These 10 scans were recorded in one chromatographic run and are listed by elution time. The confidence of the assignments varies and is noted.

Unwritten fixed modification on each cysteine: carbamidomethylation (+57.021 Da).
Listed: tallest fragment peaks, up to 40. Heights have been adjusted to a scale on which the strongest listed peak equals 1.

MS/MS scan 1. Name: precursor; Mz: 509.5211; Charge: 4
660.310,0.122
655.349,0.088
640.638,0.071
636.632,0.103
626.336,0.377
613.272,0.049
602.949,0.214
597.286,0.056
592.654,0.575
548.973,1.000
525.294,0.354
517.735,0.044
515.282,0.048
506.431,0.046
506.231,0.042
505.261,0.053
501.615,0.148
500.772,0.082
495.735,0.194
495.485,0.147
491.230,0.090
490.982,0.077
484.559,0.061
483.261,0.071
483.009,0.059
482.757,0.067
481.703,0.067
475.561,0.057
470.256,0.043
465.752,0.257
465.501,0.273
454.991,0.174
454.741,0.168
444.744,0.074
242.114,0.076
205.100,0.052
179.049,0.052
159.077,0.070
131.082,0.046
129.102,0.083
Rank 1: ASTMAATTPSRPAGHRLPGR 90%
Assigned peaks: 501.615 -> y14^3+, 525.294 -> y15^3+ +A, 548.973 -> y16^3+ +A, 592.654 -> y17^3+ +M, 444.744 -> y17^4+, 626.336 -> y18^3+ +T, 655.349 -> y19^3+ +S, 159.077 -> b2 +AS, 242.114 -> b3-H2O, 131.082 -> a2, 505.261 -> p-NH3^4+

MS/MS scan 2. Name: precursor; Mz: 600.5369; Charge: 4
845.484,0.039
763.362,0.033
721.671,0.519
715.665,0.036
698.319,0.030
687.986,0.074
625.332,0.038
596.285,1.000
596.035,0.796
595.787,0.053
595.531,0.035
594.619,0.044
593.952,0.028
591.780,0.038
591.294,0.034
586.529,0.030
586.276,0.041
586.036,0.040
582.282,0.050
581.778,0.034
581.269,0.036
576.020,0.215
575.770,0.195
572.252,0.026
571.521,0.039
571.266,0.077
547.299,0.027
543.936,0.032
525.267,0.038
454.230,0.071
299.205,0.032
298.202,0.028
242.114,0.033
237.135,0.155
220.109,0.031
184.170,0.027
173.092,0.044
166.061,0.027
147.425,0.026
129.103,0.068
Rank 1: VHTGERPYECSLCGKTFTTR 60% or something else 40%
Assigned peaks: 625.332 -> y5, 687.986 -> y17^3+, 721.671 -> y18^3+ +T, 575.770 -> y19^4+ +H, 237.135 -> b2 +VH, 596.035 -> p-H2O^4+, 596.285 -> p-NH3^4+, 576.020 -> y19^4+ isotope

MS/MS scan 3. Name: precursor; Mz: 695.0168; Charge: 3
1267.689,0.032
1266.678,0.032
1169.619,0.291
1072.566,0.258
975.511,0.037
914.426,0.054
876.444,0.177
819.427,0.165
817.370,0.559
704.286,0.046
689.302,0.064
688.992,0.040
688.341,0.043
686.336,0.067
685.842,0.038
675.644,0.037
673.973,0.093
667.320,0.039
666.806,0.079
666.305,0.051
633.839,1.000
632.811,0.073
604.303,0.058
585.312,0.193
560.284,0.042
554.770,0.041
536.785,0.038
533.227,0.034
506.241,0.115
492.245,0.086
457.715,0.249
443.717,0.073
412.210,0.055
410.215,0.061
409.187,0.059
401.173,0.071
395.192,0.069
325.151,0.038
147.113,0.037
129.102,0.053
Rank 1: CPKASCLPPPVGPSSTQTAK 90%
Assigned peaks: 147.113 -> y1 +K, 819.427 -> y8, 410.215 -> y8^2+, 876.444 -> y9 +G, 975.511 -> y10 +V, 1072.566 -> y11 +P, 536.785 -> y11^2+, 1169.619 -> y12 +P, 585.312 -> y12^2+, 1266.678 -> y13 +P, 633.839 -> y13^2+, 704.286 -> b6, 817.370 -> b7 +L, 409.187 -> b7^2+, 914.426 -> b8 +P, 457.715 -> b8^2+, 506.241 -> b9^2+ +P, 554.770 -> b10^2+ +P, 604.303 -> b11^2+ +V, 632.811 -> b12^2+ +G, 129.102 -> y1-H2O, 1267.689 -> y13 isotope

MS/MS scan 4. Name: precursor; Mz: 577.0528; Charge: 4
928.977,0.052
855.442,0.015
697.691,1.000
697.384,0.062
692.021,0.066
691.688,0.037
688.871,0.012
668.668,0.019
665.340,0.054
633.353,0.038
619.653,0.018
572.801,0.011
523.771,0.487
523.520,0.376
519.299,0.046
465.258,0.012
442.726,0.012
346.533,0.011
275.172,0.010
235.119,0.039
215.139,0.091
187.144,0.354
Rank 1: TIPHFCGVQLDQRHLVEAGK 90%
Assigned peaks: 275.172 -> y3 +AGK, 519.299 -> y9^2+, 346.533 -> y9^3+, 633.353 -> y11^2+ +LD, 697.384 -> y12^2+ +Q, 465.258 -> y12^3+, 855.442 -> y15^2+ +CGV, 928.977 -> y16^2+ +F, 619.653 -> y16^3+, 665.340 -> y17^3+ +H, 697.691 -> y18^3+ +P, 523.520 -> y18^4+, 215.139 -> b2 +TI, 688.871 -> y12-NH3^2+, 187.144 -> a2, 572.801 -> p-NH3^4+, 235.119 -> int PH, 523.771 -> y18^4+ isotope

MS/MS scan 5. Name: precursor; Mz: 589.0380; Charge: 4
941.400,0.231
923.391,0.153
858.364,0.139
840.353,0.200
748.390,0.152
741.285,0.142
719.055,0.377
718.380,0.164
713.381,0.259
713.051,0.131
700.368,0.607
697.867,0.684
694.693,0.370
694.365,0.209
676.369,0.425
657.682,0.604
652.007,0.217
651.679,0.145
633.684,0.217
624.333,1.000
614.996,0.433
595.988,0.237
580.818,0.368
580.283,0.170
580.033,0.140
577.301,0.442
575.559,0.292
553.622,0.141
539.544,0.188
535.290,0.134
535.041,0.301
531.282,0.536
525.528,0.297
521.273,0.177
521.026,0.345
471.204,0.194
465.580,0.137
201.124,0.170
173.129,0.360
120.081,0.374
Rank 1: EEFHTDVTFSVGCTLFKAHK 90%
Assigned peaks: 531.282 -> y9^2+, 580.818 -> y10^2+ +V, 624.333 -> y11^2+ +S, 697.867 -> y12^2+ +F, 465.580 -> y12^3+, 748.390 -> y13^2+ +T, 858.364 -> b7, 741.285 -> b6-H2O, 840.353 -> b7-H2O, 941.400 -> b8-H2O, 471.204 -> b8-H2O^2+, 120.081 -> F immonium

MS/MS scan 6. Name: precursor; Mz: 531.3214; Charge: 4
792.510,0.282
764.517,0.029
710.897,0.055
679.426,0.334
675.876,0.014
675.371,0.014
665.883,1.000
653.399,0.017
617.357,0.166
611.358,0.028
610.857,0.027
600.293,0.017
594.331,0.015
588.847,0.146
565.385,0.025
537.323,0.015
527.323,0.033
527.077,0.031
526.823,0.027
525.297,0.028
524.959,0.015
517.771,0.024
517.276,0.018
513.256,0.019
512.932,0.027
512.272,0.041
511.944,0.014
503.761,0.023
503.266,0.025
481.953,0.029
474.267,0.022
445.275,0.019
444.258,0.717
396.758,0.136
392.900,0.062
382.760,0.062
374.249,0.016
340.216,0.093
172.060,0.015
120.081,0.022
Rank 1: VRPVLNLPGPGPALPRALER 90%
Assigned peaks: 588.847 -> y11^2+, 392.900 -> y11^3+, 617.357 -> y12^2+ +G, 665.883 -> y13^2+ +P, 444.258 -> y13^3+, 481.953 -> y14^3+ +L, 565.385 -> b5, 679.426 -> b6 +N, 340.216 -> b6^2+, 792.510 -> b7 +L, 396.758 -> b7^2+, 120.081 -> b2-NH3^2+, 764.517 -> a7, 526.823 -> p-H2O^4+, 527.077 -> p-H2O^4+ isotope, 527.323 -> p-H2O^4+ 2nd isotope

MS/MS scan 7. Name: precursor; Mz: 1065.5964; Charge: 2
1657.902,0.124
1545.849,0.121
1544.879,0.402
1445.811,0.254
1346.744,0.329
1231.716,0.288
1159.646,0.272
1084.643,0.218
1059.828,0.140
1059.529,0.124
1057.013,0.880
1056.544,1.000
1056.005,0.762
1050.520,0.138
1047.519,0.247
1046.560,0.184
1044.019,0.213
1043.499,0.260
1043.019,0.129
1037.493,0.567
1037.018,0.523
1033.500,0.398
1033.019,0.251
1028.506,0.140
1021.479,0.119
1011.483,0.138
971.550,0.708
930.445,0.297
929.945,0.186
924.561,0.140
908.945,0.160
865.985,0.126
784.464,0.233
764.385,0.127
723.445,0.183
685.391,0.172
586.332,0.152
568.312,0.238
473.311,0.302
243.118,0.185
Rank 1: GTQLSVVVDFLPTTAQPTKK 90%
Assigned peaks: 473.311 -> y4, 971.550 -> y9, 1084.643 -> y10 +L, 1231.716 -> y11 +F, 1346.744 -> y12 +D, 1445.811 -> y13 +V, 1544.879 -> y14 +V, 865.985 -> y16^2+ +SV, 586.332 -> b6, 685.391 -> b7 +V, 784.464 -> b8 +V, 1046.560 -> b10 +DF, 1159.646 -> b11 +L, 1657.902 -> b16, 568.312 -> b6-H2O

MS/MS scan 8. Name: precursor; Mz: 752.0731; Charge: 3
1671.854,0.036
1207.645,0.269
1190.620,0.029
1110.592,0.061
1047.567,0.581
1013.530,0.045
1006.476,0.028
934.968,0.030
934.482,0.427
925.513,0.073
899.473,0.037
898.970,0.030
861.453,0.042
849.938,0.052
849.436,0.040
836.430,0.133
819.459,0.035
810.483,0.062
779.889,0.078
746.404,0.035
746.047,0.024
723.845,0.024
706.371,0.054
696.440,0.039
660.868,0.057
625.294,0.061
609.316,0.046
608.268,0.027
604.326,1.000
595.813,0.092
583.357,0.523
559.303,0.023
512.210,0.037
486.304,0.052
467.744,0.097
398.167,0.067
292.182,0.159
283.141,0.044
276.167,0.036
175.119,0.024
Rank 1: MRVTAFLDIPGQDNLPPLTR 99%
Assigned peaks: 175.119 -> y1 +R, 276.167 -> y2 +T, 486.304 -> y4 +PL, 583.357 -> y5 +P, 292.182 -> y5^2+, 696.440 -> y6 +L, 810.483 -> y7 +N, 925.513 -> y8 +D, 1110.592 -> y10 +GQ, 1207.645 -> y11 +P, 604.326 -> y11^2+, 660.868 -> y12^2+ +I, 559.303 -> b5, 706.371 -> b6 +F, 819.459 -> b7 +L, 934.482 -> b8 +D, 467.744 -> b8^2+, 1047.567 -> b9 +I, 779.889 -> b14^2+, 1671.854 -> b15 +L, 836.430 -> b15^2+, 1190.620 -> y11-NH3, 595.813 -> y11-NH3^2+, 746.404 -> p-NH3^3+, 283.141 -> int PGQ, 398.167 -> int PGQD, 512.210 -> int PGQDN, 625.294 -> int PGQDNL

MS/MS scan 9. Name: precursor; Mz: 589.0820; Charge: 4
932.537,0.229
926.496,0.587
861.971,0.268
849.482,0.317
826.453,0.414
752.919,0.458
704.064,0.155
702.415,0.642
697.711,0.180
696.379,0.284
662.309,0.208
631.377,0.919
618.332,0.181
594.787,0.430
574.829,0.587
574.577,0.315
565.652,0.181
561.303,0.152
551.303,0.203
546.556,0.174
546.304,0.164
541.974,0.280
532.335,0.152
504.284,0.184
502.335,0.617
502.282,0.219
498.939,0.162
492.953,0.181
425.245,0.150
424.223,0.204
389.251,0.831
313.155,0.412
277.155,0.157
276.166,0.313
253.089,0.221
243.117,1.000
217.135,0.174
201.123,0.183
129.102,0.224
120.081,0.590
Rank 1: MNNIELHKQGLLLFAEILTR 90%
Assigned peaks: 276.166 -> y2 +TR, 389.251 -> y3 +L, 502.335 -> y4 +I, 631.377 -> y5 +E, 702.415 -> y6 +A, 849.482 -> y7 +F, 425.245 -> y7^2+, 696.379 -> b12^2+, 752.919 -> b13^2+ +L, 502.282 -> b13^3+, 826.453 -> b14^2+ +F, 551.303 -> b14^3+, 861.971 -> b15^2+ +A, 926.496 -> b16^2+ +E, 932.537 -> y16-NH3^2+, 120.081 -> F immonium

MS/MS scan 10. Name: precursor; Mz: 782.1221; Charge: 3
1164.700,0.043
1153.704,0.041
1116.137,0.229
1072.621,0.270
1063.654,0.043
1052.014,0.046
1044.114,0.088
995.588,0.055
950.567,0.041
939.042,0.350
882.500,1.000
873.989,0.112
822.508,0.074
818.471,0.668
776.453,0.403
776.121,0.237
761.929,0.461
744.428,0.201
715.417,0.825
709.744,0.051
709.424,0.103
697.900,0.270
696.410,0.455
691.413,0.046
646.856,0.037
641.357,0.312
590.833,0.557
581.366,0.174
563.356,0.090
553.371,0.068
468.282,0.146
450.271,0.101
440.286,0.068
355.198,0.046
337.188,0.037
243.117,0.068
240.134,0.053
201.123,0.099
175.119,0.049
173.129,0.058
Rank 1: LSGPLLQLQLTPPLQLRWDR 99%
Assigned peaks: 175.119 -> y1 +R, 590.833 -> y9^2+, 641.357 -> y10^2+ +T, 697.900 -> y11^2+ +L, 761.929 -> y12^2+ +Q, 818.471 -> y13^2+ +L, 882.500 -> y14^2+ +Q, 939.042 -> y15^2+ +L, 995.588 -> y16^2+ +L, 1044.114 -> y17^2+ +P, 696.410 -> y17^3+, 1072.621 -> y18^2+ +G, 715.417 -> y18^3+, 1116.137 -> y19^2+ +S, 744.428 -> y19^3+, 201.123 -> b2 +LS, 355.198 -> b4 +GP, 468.282 -> b5 +L, 581.366 -> b6 +L, 709.424 -> b7 +Q, 822.508 -> b8 +L, 950.567 -> b9 +Q, 1063.654 -> b10 +L, 1164.700 -> b11 +T, 873.989 -> y14-NH3^2+, 240.134 -> b3-H2O, 337.188 -> b4-H2O, 450.271 -> b5-H2O, 563.356 -> b6-H2O, 691.413 -> b7-H2O, 173.129 -> a2, 440.286 -> a5, 553.371 -> a6, 776.121 -> p-H2O^3+, 776.453 -> p-NH3^3+

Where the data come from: Sample conditions: run type: standard. Tandem mass spectra were obtained by HCD. Sample: chemically synthesised peptides.